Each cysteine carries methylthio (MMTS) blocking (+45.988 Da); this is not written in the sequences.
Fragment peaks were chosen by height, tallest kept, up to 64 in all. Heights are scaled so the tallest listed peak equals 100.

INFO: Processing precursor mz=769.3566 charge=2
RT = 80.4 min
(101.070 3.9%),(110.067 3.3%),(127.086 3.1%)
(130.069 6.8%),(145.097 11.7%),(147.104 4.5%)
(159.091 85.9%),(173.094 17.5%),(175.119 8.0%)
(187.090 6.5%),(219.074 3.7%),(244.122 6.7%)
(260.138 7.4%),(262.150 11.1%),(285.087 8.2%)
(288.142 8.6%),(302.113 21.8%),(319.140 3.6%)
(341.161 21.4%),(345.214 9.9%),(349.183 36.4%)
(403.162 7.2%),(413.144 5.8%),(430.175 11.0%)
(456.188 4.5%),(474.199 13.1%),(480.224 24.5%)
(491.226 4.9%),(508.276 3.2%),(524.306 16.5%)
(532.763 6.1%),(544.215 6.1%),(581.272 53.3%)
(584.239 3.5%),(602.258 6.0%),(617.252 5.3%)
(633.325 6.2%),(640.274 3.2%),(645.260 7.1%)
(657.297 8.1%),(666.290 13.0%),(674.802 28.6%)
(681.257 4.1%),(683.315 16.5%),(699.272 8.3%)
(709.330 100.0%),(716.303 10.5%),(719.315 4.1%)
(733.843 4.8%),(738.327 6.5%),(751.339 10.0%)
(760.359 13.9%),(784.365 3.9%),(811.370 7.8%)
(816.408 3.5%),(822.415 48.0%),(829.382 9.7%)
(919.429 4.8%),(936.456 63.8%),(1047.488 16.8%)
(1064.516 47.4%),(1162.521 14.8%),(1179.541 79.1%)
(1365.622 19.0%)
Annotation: 101.070: immonium Q; 145.097: a2; 159.091: immonium W; 173.094: b2; 175.119: y1; 262.150: y2; 302.113: WD internal; 341.161: b3-H2O; 349.183: y3; 403.162: TWD internal; 430.175: WDQ internal; 456.188: b4-H2O; 474.199: b4; 480.224: y4; 532.763: y9^2; 544.215: WDQN internal; 581.272: y5; 602.258: b5; 674.802: y11-NH3^2; 683.315: y11^2; 699.272: b6-NH3; 709.330: y6; 716.303: b6; 733.843: y12^2; 760.359: parent-H2O^2; 811.370: b7-H2O; 822.415: y7; 829.382: b7; 919.429: y8-NH3; 936.456: y8; 1047.488: y9-NH3; 1064.516: y9; 1162.521: y10-NH3; 1179.541: y10; 1365.622: y11
Possible identities: {"ATWDQNIQTMSSR": "99%"}
Elemental formula: C63H100N20O23S
Precursor error: -0.3 ppm
Bond coverage: 12 of 12
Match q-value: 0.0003
Protein's organism: Heligmosomoides polygyrus
Observed mass: 1536.699 Da
Stretches of unproven order: none

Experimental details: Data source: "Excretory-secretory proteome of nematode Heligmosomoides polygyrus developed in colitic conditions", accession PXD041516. The sample under study is from Heligmosomoides polygyrus bakeri. L4 larvae collected 6 days post infection, cultured in vitro by sex; excretory-secretory proteins trypsin digested; LC-MS/MS on LTQ Orbitrap Elite (HCD); Mascot search against NCBInr Nematoda. Enzymatic digestion was performed using trypsin. These spectra were measured on LTQ Orbitrap Elite.